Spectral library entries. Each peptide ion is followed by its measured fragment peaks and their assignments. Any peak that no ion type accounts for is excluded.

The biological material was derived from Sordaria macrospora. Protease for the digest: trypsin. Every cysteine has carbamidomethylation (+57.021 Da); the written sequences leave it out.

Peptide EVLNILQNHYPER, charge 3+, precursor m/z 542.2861
175.119 24 y1
199.180 8 int IL-CO
200.139 34 int LN-CO
201.123 100 a2
211.107 18 b2-H2O
227.176 5 int IL
228.134 64 int LN
229.118 27 b2
242.150 7 int LQ
314.207 8 a3
324.191 15 b3-H2O
341.218 15 int LNI
342.202 5 b3
401.214 64 y3
408.194 7 y6^2
438.236 6 b4-H2O
463.217 9 y7-H2O^2
463.710 15 y7-NH3^2
551.319 6 b5-H2O
564.277 42 y4
698.873 14 y11^2
701.336 30 y5
798.349 5 y6-NH3
815.380 50 y6
926.410 13 y7-NH3
943.438 66 y7
1039.493 5 y8-NH3
1056.520 96 y8
1169.597 30 y9
1266.621 16 y10-NH3
1283.647 35 y10
1379.702 7 y11-NH3
Chance of being right: 99%

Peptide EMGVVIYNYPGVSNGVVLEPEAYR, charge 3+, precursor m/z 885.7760
185.165 4 int VI-CO
202.082 2 int SN
213.160 4 int VI
227.103 2 int EP
233.096 2 a2
243.080 2 b2-H2O
254.151 2 int PGV
256.166 3 int GVV
259.105 4 int SNG
261.091 2 b2
271.139 2 int NGV
278.113 4 int YN
298.140 3 int PEA
300.101 2 b3-H2O
318.112 4 b3
338.182 2 y2
389.182 6 a4
391.195 2 int IYN
399.170 11 b4-H2O
409.219 9 y3
417.179 10 b4
488.252 3 a5
498.233 9 b5-H2O
512.246 14 int PGVSNG
516.248 9 b5
611.316 8 b6-H2O
618.288 4 y5-NH3
629.330 6 b6
635.314 81 y5
746.352 5 y6-H2O
764.358 32 y6
785.396 2 y15-NH3^2
792.390 3 b7
877.443 76 y7
889.411 3 b8-NH3
906.443 4 b8
976.510 100 y8
1051.491 6 b9-H2O
1069.497 8 b9
1075.574 10 y9
1132.595 15 y10
1246.626 8 y11
1316.660 2 y12-NH3
1333.680 11 y12
1569.789 3 y15-NH3
1586.808 7 y15
Chance of being right: 99%

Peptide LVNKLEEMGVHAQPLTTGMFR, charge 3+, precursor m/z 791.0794
175.117 4 y1
185.165 24 a2
213.160 13 b2
214.117 1 int VN
226.119 13 int QP
243.146 18 int NK
327.203 6 b3
337.162 3 int HAQ
342.214 2 int VNK
356.228 3 int NKL
455.297 4 b4
510.248 2 y4
550.373 6 b5-H2O
568.384 7 b5
611.297 4 y5
712.340 10 y6
725.379 2 b13^2
773.396 2 y14^2
825.421 3 y7
893.919 3 y16-NH3^2
905.454 2 y8-NH3
922.482 100 y8
958.964 10 y17^2
1014.523 2 b9
1050.543 33 y9
1113.594 10 b10
1121.578 35 y10
1258.640 26 y11
1321.690 3 b12
1803.846 25 y16
Chance of being right: 99%

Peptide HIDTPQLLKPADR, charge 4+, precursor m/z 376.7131
175.119 20 y1
199.180 10 int LL-CO
223.155 16 a2
226.119 8 int PQ
227.175 3 int LL
229.621 5 y4^2
242.186 8 int LK
251.150 21 b2
285.156 1 y5-NH3^2
290.145 2 y2
293.668 5 y5^2
339.203 4 int PQL
348.167 13 b3-H2O
361.183 5 y3
366.176 15 b3
406.754 2 y7^2
439.229 2 a4
441.206 5 y4-NH3
449.214 19 b4-H2O
452.286 1 int PQLL
458.235 100 y4
461.776 3 y8-H2O^2
467.226 32 b4
546.271 1 b5-H2O
586.331 19 y5
692.328 3 b6
699.415 13 y6
812.490 2 y7
923.527 12 y8-NH3
Chance of being right: 99%